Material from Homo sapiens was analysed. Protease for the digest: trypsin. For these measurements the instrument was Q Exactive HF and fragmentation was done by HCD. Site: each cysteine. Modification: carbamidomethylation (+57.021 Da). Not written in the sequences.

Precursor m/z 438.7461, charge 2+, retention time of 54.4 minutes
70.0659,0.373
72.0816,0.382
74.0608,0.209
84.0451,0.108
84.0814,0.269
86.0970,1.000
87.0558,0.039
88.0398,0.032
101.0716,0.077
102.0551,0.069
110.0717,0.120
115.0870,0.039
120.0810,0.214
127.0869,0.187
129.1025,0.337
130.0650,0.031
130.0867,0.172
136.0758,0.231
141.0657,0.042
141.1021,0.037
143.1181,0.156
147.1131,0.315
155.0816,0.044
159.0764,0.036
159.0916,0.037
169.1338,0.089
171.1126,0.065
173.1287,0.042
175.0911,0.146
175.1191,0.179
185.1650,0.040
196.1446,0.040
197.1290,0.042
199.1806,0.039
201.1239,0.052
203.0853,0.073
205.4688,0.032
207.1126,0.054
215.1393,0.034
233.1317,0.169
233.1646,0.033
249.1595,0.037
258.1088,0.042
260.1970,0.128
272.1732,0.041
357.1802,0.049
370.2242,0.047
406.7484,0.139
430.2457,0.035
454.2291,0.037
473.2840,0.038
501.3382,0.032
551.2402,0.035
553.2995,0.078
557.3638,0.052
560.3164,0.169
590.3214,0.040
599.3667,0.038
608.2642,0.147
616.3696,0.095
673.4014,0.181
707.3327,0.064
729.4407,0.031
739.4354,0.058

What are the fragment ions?
147.1131 y1 +K, 260.1970 y2 +I, 501.3382 y5 +AAV, 616.3696 y6 +D, 729.4407 y7 +L, 129.1025 y1-18, 130.0867 y1-17, 197.1290 b2-64, 454.2291 b5-64, 553.2995 b6-64, 233.1317 a2, 406.7484 parent-64(2+), 258.1088 int(DAA), 72.0816 immonium V, 84.0814 immonium K-17, 86.0970 immonium L/I, 88.0398 immonium D

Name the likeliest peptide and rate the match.
M(+15.99)LDAAVIK (very strong, 99%)

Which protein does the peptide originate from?
Serrate RNA effector molecule homolog (SRRT, Q9BXP5), residues 249 to 256.

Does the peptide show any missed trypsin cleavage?
No site was missed.

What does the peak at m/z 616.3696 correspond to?
Peak at m/z 616.3696, assigned y6: the last 6 residues (DAAVIK), charge 1+.

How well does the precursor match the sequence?
The calculated m/z equals 438.7466; accordingly, the error equals -1.1 ppm.